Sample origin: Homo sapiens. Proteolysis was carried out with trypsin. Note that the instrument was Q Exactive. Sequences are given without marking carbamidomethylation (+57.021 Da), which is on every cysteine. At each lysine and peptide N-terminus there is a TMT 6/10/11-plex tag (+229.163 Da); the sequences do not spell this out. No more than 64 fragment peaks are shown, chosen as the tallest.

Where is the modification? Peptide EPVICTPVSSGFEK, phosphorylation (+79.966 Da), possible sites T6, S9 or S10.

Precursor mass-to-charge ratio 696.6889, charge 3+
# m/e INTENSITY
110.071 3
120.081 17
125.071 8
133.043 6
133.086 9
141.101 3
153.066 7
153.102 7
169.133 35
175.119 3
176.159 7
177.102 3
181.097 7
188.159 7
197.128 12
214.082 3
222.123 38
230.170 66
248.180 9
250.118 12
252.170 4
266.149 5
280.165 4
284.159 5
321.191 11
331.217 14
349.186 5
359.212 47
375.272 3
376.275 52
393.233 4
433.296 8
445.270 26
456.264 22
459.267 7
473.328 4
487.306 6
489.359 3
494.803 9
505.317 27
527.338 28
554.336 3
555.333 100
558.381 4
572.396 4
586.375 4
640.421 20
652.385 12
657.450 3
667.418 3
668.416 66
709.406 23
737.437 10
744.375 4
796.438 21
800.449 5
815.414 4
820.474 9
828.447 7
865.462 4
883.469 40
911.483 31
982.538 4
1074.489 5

EPVICT[Phospho]PVSSGFEK, modified at T6. The ions y6 at 883.469 and y7 at 982.538 fit T6 and not S9. Looking at y5 at 796.438, y6 at 883.469 and y7 at 982.538, the match is with T6, not with S10.

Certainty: confident
Annotated peaks: 555.333 -> b3; 230.170 -> whole tag; 668.416 -> b4; 376.275 -> y1; 359.212 -> b1; 883.469 -> y6; 169.133 -> int(PV-CO); 911.483 -> b6-H3PO4; 527.338 -> a3; 505.317 -> y2; 709.406 -> y4; 456.264 -> b2; 796.438 -> y5; 640.421 -> a4; 120.081 -> immonium F; 331.217 -> a1; 652.385 -> y3; 197.128 -> int(PV); 828.447 -> b5; 487.306 -> y2-H2O; 133.043 -> immonium C(cam); 266.149 -> int(PVS-H2O); 800.449 -> a5; 284.159 -> int(PVS); 982.538 -> y7; 865.462 -> y6-H2O